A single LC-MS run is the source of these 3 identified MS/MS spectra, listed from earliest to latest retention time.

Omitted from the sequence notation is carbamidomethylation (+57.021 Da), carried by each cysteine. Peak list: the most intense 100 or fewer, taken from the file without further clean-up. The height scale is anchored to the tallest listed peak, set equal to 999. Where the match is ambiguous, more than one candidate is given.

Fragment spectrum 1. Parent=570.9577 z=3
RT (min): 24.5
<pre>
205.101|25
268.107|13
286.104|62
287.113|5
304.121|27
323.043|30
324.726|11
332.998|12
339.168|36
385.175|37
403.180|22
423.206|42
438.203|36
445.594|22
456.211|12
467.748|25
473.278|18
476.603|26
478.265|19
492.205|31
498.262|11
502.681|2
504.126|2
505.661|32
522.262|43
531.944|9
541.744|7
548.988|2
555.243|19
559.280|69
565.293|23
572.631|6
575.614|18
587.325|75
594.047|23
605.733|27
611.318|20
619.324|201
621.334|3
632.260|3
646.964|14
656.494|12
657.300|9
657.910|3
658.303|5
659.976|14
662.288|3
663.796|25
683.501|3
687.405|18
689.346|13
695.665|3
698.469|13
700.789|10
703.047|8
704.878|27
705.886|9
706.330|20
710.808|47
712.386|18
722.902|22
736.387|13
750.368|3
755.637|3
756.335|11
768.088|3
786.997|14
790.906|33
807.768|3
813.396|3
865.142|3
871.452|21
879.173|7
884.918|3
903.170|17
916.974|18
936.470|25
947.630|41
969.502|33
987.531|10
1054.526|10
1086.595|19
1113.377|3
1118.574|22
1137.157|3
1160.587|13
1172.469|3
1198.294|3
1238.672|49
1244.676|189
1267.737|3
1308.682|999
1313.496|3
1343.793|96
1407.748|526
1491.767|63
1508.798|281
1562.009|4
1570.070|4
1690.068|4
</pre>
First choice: DSTVAFRPTDVVTM[Oxidation]R [90%]
Modified residues: oxidation on M14
Formula: C72H119N21O25S
Share of listed intensity explained: 63%
Assignments:
286.104	b3-H2O
385.175	b4-H2O
403.180	b4
423.206	y3
456.211	b5-H2O
587.325	y10-CH4SO++
619.324	y10++
621.334	y5
1244.676	y11-CH4SO
1308.682	y11
1407.748	y12
1491.767	y13-NH3
1508.798	y13

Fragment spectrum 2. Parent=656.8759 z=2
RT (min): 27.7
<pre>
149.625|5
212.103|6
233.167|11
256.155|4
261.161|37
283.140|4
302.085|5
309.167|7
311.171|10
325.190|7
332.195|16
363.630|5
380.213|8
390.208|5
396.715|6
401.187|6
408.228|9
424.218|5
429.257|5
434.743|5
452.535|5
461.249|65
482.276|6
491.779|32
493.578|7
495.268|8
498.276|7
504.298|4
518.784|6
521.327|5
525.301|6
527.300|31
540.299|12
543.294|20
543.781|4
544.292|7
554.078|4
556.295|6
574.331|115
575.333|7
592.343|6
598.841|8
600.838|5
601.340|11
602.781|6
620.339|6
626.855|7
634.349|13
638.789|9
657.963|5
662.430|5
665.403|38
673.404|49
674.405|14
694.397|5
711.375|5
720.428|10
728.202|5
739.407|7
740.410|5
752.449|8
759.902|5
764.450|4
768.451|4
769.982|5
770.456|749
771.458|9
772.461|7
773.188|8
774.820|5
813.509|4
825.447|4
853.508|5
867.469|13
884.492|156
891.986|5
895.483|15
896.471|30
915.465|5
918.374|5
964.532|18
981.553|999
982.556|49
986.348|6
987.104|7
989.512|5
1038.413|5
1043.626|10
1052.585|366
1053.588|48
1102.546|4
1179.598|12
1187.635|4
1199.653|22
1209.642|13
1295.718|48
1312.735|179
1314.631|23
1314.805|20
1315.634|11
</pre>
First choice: LFAPNPVLAQSR [99%]
Modified residues: none
Formula: C60H97N17O16
Share of listed intensity explained: 83%
Assignments:
212.103	internal PN
233.167	a2
261.161	b2
283.140	internal APN
311.171	internal NPV
332.195	b3
390.208	y3
408.228	internal PNPV
429.257	b4
461.249	y4
482.276	y9-H2O++
543.294	b5
574.331	y5
575.333	y5 13C
592.343	internal PNPVLA
673.404	y6
674.405	y6 13C
739.407	b7
740.410	b7 13C
752.449	y7-H2O
770.456	y7
771.458	y7 13C
772.461	y7 13C2
867.469	y8-NH3
884.492	y8
964.532	y9-NH3
981.553	y9
982.556	y9 13C
1052.585	y10
1053.588	y10 13C
1199.653	y11
1312.735	precursor

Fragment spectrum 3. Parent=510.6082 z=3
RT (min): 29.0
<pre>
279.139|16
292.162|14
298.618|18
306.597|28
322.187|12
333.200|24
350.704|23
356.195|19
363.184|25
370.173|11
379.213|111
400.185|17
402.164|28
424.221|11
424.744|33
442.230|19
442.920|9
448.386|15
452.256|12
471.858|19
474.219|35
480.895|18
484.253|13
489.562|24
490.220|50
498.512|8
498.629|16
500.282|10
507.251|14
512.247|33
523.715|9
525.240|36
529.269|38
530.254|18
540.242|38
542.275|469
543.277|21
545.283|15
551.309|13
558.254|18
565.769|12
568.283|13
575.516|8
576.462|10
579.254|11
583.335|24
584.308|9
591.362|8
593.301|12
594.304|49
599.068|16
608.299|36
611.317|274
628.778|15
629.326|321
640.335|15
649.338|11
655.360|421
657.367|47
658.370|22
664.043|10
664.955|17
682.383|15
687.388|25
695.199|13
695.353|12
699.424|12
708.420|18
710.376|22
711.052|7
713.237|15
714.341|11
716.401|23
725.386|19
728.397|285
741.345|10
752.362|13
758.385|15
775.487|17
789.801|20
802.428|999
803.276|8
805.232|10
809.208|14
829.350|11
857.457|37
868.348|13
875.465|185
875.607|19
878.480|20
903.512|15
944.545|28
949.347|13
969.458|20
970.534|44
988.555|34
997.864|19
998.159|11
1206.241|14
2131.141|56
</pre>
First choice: VKDANTVFLYGFR [99%]
Modified residues: none
Formula: C72H108N18O19
Share of listed intensity explained: 68%
Assignments:
322.187	y2
356.195	b7-NH3++
379.213	y3
402.164	internal DANT
525.240	y4-NH3
542.275	y4
543.277	y4 13C
611.317	b6-H2O
629.326	b6
655.360	y5
710.376	b7-H2O
728.397	b7
802.428	y6
857.457	b8-H2O
875.465	b8
970.534	b9-H2O
988.555	b9

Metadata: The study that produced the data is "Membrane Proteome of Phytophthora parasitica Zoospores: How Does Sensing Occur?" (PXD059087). Species: Phytophthora nicotianae. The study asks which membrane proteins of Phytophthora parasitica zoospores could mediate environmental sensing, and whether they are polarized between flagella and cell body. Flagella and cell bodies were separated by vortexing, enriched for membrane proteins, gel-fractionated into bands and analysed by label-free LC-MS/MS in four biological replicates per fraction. Sample details: material: zoospore flagella membrane fraction; time: zoospore stage; medium: V8 liquid medium, then 2% water agar for 7 days, zoospores released in water; extract: membrane-enriched (Mem-PER), SDS-PAGE gel band in-gel tryptic digest. Enzyme: trypsin. Data were collected on timsTOF Pro.